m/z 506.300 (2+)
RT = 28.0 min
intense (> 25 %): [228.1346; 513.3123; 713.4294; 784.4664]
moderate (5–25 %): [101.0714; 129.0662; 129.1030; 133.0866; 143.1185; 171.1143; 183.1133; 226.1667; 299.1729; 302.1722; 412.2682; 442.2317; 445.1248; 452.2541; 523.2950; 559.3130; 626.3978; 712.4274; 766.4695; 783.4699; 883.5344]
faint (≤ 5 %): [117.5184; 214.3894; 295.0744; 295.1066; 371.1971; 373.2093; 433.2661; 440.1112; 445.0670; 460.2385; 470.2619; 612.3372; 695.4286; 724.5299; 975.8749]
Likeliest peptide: GAVASLTSVAK(+8)
Probability: 0.99
Modifications: a heavy SILAC label on K11 | Calculated monoisotopic mass: 1010.5852 Da | Share of listed intensity explained: 73% | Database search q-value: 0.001 | Precursor neutral mass: 1010.585 Da | Order taken from the database: G1-A2, S8-V9, A10-K11
Fragment annotation:
m/z 226.1667: y2
m/z 412.2682: y4
m/z 513.3123: y5
m/z 626.3978: y6
m/z 713.4294: y7
m/z 784.4664: y8
m/z 883.5344: y9
m/z 129.0662: b2
m/z 228.1346: b3
m/z 299.1729: b4
m/z 433.2661: y9-H2O++
m/z 101.0714: a2
m/z 143.1185: internal AV-CO
m/z 171.1143: internal AV
m/z 302.1722: internal SLT
m/z 373.2093: internal ASLT

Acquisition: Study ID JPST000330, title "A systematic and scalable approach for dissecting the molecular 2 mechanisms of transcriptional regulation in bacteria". Species sampled: Escherichia coli. Enzymatic digestion was performed using trypsin. The instrument was LTQ Orbitrap Elite, and the fragmentation method was HCD.